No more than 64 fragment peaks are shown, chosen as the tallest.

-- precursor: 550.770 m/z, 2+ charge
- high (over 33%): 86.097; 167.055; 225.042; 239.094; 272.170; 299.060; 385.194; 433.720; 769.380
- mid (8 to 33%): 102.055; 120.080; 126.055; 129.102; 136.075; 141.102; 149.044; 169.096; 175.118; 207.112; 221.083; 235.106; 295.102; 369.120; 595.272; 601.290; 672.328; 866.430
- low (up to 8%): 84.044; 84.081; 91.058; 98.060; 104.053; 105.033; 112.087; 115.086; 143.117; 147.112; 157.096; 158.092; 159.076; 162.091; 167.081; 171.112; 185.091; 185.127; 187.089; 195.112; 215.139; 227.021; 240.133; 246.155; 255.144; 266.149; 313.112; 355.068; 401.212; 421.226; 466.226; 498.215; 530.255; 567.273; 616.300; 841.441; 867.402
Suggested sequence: FSPPAAEEPR
Confidence: 99%
Theoretical neutral mass: 1099.5298 Da | Intensity explained: 55% | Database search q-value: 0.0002 | From protein: OmpA-like domain-containing protein (NITMOv2_0169, A0A0K2G6X2) | Protein's organism: Nitrospira moscoviensis
Interpreted peaks:
84.044 → imm. E-H2O
102.055 → imm. E
112.087 → imm. R-NH3
120.080 → imm. F
141.102 → int PA-CO
157.096 → int SP-CO
158.092 → y1-NH3+
167.081 → int SP-H2O
169.096 → int PA
175.118 → y1+
185.091 → int SP
195.112 → int PP
207.112 → a2+
235.106 → b2+
240.133 → int PAA
255.144 → y2-NH3+
266.149 → int PPA
272.170 → y2+
385.194 → y7++
401.212 → y3+
433.720 → y8++
466.226 → int PPAAE
498.215 → int PAAEE
530.255 → y4+
595.272 → int PPAAEE
601.290 → y5+
672.328 → y6+
769.380 → y7+
866.430 → y8+

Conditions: This sample is of Nitrospira moscoviensis origin. Sample details: run type: fraction series; strain: M-1; genome: NZ_CP011801.1; material: cells; medium: NOB mineral salts medium with nitrite; setting: membrane bioreactor, steady state; extract: soluble protein fraction, high pH reversed-phase fractionated; fraction: high pH fraction 2. Proteins were subjected to digestion with trypsin. The mass spectrometer was Q Exactive.